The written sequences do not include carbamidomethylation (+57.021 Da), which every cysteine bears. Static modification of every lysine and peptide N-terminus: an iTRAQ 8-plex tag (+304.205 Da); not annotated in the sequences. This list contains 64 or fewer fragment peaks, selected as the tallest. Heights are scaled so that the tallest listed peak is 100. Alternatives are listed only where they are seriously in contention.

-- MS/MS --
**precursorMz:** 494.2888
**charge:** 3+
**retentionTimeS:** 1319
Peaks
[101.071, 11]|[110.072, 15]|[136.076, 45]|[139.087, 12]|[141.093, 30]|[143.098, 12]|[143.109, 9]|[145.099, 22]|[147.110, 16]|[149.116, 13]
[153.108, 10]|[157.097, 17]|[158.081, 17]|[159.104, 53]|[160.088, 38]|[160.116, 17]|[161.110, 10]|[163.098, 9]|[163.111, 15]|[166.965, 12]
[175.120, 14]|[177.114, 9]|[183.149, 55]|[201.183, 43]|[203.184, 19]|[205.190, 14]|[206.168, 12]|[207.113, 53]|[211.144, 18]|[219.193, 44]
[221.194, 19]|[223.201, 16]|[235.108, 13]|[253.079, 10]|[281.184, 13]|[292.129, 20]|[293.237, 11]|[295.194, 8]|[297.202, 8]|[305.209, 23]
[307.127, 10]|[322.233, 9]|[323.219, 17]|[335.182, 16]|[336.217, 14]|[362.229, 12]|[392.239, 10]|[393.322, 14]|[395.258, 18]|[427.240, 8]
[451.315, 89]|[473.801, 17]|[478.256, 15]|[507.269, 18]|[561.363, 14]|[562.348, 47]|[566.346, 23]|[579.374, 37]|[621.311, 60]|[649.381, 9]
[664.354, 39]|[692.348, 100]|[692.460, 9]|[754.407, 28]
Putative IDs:
- SDGGAPIQK [99%]
Chemical formula: C50[13C]14H109N17[15N]2O20 | Explained intensity: 33% | Cleavages seen: 7 of 8 | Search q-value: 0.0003 | Species: Penaeus vannamei | Neutral mass: 1479.845 Da | Order not fixed by the main ion series: none
Matched peaks:
- b5, 692.35
- y1, 451.32
- b4, 621.31
- y2-17, 562.35
- a5, 664.35
- y2, 579.37
- whole tag, 305.21
- y4^2, 395.26
- b2, 507.27
- y2-18, 561.36
- imm Q, 101.07
- b1, 392.24
- y3, 692.46

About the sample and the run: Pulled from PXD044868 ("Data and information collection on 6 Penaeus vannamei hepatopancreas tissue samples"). Source organism: Penaeus vannamei. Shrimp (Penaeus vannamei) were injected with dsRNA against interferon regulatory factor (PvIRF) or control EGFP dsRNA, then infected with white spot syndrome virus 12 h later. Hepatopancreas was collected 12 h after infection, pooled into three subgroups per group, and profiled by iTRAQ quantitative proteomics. Proteins were proteolysed with trypsin. The spectra were recorded on Q Exactive HF.